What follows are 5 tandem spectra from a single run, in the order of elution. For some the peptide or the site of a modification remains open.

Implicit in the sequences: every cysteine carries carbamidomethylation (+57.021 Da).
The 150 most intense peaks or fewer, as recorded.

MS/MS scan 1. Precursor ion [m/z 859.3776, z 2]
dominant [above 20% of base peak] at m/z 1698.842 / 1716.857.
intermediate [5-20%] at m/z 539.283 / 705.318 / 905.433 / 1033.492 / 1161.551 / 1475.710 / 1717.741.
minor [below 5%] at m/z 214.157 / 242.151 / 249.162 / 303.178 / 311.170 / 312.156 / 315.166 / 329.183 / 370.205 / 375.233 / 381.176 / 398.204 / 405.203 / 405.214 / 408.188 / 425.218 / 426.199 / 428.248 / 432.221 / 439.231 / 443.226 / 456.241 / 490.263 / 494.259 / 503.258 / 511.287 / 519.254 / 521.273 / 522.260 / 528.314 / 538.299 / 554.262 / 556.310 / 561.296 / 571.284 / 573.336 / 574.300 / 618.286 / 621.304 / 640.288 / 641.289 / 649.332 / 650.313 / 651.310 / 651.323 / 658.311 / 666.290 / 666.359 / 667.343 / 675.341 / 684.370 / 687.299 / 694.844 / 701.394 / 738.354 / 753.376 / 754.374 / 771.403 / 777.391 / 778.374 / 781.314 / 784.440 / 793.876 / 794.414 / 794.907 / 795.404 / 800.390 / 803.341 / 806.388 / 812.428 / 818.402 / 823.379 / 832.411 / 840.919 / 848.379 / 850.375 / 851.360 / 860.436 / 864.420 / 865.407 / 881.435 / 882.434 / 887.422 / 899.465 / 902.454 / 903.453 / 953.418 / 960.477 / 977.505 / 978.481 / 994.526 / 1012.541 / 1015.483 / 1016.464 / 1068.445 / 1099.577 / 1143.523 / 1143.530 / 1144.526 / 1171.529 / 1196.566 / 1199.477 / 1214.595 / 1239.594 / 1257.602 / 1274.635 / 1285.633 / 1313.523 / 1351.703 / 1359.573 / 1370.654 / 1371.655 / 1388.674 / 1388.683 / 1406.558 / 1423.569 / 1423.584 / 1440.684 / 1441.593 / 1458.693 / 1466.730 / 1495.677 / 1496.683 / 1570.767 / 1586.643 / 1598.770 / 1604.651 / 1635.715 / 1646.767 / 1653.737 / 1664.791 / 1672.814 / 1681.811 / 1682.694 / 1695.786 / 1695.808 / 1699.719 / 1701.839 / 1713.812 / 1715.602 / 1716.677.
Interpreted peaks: a2 at 249.162; y3 at 375.233; b3 at 405.214; y4 at 490.263; b4 at 519.254; y5 at 561.296; y6-NH3 at 658.311; b5 at 666.290; y6 at 675.341; b6 at 781.314; y7 at 806.388; precursor-H2O++ at 850.375; y10 at 1199.477; y11 at 1313.523; y12-H2O at 1423.569; y12 at 1441.593; y13-H2O at 1586.643; y13 at 1604.651; precursor at 1717.741
Best candidate: LYQNM(ox)DMMNADISR 0.25; or LYQNMDM(ox)MNADISR 0.20; or LYQNMDMM(ox)NADISR 0.15
The fragments leave the site open.
Neutral mass: 1716.741 Da
Another precursor seems to contribute: QISNLQQSISDAEQR/2 at m/z 858.93, with b2 at 242.151; y2 at 303.178; b3 at 329.183; y3 at 432.221; b4 at 443.226; y4 at 503.258; b5 at 556.310; y5 at 618.286; b6 at 684.370; y6 at 705.318; b7 at 812.428; y7 at 818.402; y8 at 905.433; b9 at 1012.541; y9 at 1033.492; b10 at 1099.577; y10 at 1161.551; b11 at 1214.595; y11 at 1274.635; b12 at 1285.633; y12 at 1388.674; y13 at 1475.710

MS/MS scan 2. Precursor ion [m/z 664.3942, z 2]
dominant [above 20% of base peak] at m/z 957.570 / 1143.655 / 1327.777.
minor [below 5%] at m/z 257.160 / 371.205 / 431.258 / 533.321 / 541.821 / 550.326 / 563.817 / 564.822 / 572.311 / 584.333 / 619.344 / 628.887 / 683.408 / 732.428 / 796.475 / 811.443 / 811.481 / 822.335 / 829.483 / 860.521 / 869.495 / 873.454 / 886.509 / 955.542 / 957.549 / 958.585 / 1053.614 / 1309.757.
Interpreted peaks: y2-H2O at 257.160; b3 at 371.205; y10-NH3++ at 563.817; y6 at 619.344; y7 at 732.428; b7 at 796.475; y8 at 860.521; y9 at 957.570; b10 at 1053.614; y10 at 1143.655; precursor at 1327.777
Best candidate: ALWPKLSASVQK 0.99
Backbone bonds with an ion: 7 of 11 | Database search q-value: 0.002 | Neutral mass: 1326.774 Da

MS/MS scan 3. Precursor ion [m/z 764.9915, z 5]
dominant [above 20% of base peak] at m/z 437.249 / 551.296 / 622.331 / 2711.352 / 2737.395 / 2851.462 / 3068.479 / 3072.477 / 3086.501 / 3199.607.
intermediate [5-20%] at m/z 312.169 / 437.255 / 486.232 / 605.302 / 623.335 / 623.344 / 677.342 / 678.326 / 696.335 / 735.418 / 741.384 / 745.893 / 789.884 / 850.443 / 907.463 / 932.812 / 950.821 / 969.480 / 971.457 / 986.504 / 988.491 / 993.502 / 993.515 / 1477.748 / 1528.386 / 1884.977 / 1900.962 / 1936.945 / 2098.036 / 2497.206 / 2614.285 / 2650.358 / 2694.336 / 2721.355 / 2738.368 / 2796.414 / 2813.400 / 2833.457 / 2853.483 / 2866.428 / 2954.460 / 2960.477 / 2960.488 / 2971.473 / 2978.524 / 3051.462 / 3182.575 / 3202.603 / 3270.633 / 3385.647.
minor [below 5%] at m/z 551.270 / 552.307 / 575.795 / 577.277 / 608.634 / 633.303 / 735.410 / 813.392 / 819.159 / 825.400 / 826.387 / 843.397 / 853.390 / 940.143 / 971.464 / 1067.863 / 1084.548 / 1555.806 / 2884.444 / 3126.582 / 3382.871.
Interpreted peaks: y3 at 437.249; b8++ at 486.232; y4 at 551.296; b5-H2O at 577.277; y5-NH3 at 605.302; y5 at 622.331; y5 M+1 at 623.335; b12-H2O++ at 677.342; b6-H2O at 678.326; b6 at 696.335; y6 at 735.418; b7-H2O at 825.400; b7-NH3 at 826.387; b7 at 843.397; y7 at 850.443; y25+++ at 950.821; b8 at 971.457; y26+++ at 993.515; b9 at 1084.548; b26-NH3++ at 1477.748; y17 at 1884.977; b16 at 1936.945; b21-NH3 at 2497.206; y23 at 2650.358; b23-H2O at 2694.336; y24 at 2737.395; b24-NH3 at 2796.414; b24 at 2813.400; y25-NH3 at 2833.457; b25-H2O at 2866.428; b25 at 2884.444; b26-NH3 at 2954.460; y26-H2O at 2960.488; b26 at 2971.473; y26 at 2978.524; b27-H2O at 3068.479; b27 at 3086.501; b28-NH3 at 3182.575; b28 at 3199.607; b29 at 3270.633
Best candidate: QHVETTFQISSLHWQNPEITHVVTASDIANYVR 0.90
Backbone bonds with an ion: 13 of 32 | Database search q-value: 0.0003 | Neutral mass: 3819.921 Da

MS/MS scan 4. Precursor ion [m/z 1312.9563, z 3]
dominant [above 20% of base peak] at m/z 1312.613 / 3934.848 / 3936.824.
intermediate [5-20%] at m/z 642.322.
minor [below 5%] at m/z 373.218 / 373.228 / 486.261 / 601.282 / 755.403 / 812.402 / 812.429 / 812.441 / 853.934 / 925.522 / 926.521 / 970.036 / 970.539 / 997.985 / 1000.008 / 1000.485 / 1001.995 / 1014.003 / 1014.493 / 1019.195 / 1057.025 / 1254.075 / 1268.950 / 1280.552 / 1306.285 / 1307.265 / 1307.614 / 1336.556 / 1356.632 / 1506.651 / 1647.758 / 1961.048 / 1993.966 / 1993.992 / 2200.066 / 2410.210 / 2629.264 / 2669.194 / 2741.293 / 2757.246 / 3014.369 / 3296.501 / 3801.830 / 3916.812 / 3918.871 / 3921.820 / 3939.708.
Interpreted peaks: y3 at 373.218; b4 at 486.261; y6 at 642.322; y7 at 755.403; y8 at 812.429; y16++ at 853.934; y9 at 925.522; y9 M+1 at 926.521; y20++ at 1057.025; precursor-NH3+++ at 1307.265; b27++ at 1506.651; y21 at 2200.066; y23 at 2410.210; b23 at 2669.194; precursor at 3936.824
Best candidate: KIDENGYM(ox)TIEGCPISSYGVFQYSAGQLGLPGDPTR 0.60
Neutral mass: 3935.847 Da

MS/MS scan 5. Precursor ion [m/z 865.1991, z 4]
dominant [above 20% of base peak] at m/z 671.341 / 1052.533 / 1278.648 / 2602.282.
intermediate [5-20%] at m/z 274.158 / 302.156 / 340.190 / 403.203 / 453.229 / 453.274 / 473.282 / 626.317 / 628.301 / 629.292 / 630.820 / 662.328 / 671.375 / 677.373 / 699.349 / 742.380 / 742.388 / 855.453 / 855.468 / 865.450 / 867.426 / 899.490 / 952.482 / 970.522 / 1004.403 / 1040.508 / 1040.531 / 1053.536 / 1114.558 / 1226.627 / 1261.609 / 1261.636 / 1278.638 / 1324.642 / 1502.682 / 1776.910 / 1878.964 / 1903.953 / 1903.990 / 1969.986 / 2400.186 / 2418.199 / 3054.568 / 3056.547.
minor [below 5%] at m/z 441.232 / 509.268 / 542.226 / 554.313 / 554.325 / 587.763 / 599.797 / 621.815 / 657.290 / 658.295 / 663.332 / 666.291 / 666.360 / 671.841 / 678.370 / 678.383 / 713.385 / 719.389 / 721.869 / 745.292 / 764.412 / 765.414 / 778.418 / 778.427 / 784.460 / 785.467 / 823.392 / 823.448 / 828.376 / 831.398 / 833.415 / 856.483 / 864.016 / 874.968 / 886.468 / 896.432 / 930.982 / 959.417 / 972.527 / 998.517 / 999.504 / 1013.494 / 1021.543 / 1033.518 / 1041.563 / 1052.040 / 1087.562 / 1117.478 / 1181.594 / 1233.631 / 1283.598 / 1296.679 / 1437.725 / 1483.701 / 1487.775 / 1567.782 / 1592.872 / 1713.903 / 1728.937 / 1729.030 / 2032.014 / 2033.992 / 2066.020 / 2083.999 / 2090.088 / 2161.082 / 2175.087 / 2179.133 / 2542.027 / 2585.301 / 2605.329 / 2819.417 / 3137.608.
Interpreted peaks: int ITPE at 441.232; int PELI at 453.274; y4 at 473.282; y12-H2O++ at 630.820; y6 at 677.373; y6 M+1 at 678.370; y7 at 778.418; y9 at 952.482; b9 at 1040.531; y20++ at 1052.040; y30+++ at 1052.533; y21++ at 1087.562; y11 at 1181.594; y12-NH3 at 1261.609; y12 at 1278.648; y16-H2O at 1713.903; y18 at 1903.953; b18 at 1969.986; y19 at 2032.014; y23-H2O at 2400.186; y23 at 2418.199; y25-NH3 at 2585.301; y25 at 2602.282; y29 at 3054.568; b29 at 3056.547; y30-H2O at 3137.608
Best candidate: (ac)-M(ox)ITPELIPSPFAAQGDKDPIPQTSSTGFANLR 0.90
Backbone bonds with an ion: 16 of 31 | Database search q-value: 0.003 | Neutral mass: 3456.767 Da
Another precursor seems to contribute: SADPQDMSTALGWSTSNVVNVAGQAADLPDAAVAK/4 at m/z 865.17, with y7 at 671.375; y8 at 784.460; y9 at 899.490; y10 at 970.522; b10 at 1004.403; y11 at 1041.563; b11 at 1117.478

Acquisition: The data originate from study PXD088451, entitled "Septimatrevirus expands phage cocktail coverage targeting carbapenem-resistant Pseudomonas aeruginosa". Septimatrevirus and Pbunavirus phages were isolated and characterized for host range against carbapenem-resistant Pseudomonas aeruginosa, cytotoxicity and cocktail stability. Proteomics was used to characterize a purified phage preparation (virion proteins); a single run is deposited. Enzyme: trypsin. The data come from timsTOF HT.